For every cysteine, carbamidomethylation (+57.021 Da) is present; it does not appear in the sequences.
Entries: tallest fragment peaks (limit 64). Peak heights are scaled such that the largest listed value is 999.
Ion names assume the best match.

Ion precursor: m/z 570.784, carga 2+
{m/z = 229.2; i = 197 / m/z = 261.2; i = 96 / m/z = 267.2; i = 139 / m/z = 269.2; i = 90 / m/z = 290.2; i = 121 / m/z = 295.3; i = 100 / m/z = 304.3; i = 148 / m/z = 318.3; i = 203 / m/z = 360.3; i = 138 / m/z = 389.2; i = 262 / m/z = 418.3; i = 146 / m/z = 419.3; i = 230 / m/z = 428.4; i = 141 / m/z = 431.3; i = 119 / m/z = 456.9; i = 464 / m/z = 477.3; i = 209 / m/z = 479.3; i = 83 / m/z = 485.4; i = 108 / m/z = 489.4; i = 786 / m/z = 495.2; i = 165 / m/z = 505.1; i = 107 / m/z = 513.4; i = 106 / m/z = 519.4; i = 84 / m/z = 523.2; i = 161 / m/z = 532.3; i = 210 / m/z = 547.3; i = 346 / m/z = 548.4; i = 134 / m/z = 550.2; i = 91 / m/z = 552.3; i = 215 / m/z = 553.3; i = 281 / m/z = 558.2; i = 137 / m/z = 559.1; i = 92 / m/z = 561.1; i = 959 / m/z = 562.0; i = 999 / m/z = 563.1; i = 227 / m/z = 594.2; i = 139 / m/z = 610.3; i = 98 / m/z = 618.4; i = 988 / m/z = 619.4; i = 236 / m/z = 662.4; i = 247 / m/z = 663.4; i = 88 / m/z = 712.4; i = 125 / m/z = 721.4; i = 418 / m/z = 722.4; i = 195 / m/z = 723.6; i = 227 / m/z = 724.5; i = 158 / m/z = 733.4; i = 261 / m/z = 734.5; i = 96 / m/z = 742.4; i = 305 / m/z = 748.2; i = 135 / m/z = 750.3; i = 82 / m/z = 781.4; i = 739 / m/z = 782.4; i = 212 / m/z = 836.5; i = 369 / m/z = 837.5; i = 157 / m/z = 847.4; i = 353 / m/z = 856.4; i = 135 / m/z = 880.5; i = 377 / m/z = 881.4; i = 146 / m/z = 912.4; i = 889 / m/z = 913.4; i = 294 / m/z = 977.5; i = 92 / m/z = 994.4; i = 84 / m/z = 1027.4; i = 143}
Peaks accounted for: y4 at 418.3; y5 at 547.3; y6 at 618.4; y7 at 781.4; y8 at 912.4; y8²⁺ at 456.9; y9 at 1027.4; b2 at 229.2; b3 at 360.3; b4 at 523.2; b5 at 594.2; a4 at 495.2; precursor-H2O²⁺ at 562.0; y5+i at 548.4; y6+i at 619.4; y7+i at 782.4; y8+i at 913.4
Peptide matches:
1. LDMYAESLAK	almost certain
Mods: none | Chemical formula: C50H81N11O17S | Calculated monoisotopic mass: 1139.5533 Da | Measured neutral mass: 1139.553 Da

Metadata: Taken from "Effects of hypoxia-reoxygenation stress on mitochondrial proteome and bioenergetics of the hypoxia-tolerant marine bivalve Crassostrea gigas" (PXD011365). Sample from Magallana gigas. The sample: material: gill mitochondria; extract: phosphoprotein-enriched mitochondrial proteins. Enzymatic digestion was performed using trypsin. MS/MS fragmentation: CID. MS2 resolution: low (0.5 m/z tolerance).